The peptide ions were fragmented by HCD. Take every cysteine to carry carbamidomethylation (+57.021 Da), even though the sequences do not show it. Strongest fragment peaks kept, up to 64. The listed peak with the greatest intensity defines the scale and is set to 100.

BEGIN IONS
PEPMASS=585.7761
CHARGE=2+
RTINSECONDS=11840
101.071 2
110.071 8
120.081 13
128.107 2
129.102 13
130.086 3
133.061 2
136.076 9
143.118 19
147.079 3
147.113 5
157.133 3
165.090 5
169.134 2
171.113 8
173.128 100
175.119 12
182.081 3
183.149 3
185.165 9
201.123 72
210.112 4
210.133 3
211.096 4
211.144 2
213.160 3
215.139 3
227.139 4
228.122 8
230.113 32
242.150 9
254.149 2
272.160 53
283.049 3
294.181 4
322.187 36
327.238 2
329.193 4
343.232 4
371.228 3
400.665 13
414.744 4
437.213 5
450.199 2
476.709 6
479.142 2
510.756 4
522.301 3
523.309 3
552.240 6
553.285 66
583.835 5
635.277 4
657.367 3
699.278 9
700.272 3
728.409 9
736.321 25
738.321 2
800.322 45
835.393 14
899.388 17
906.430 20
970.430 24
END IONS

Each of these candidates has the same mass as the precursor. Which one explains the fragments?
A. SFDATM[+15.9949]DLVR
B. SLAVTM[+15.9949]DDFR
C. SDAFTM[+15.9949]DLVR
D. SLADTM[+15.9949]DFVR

B
Match counts for b and y ions: 1 for A, 13 for B, 1 for C and 7 for D.

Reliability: very high, 99%
Fragment ions:
- y1, 175.119
- y2, 322.187
- y3, 437.213
- y4, 552.240
- y5, 699.278
- y6, 800.322
- y6(2+), 400.665
- y7, 899.388
- y7(2+), 450.199
- y8, 970.430
- b2, 201.123
- b3, 272.160
- b4, 371.228
- y5-CH4SO, 635.277
- y6-CH4SO, 736.321
- y7-CH4SO, 835.393
- y8-CH4SO, 906.430
- y8-H2O(2+), 476.709
- b3-H2O, 254.149
- a2, 173.128
- a4, 343.232
- internal-AV-CO, 143.118
- internal-AV, 171.113
- internal-TM[+15.9949]DD, 479.142
- Imm-F, 120.081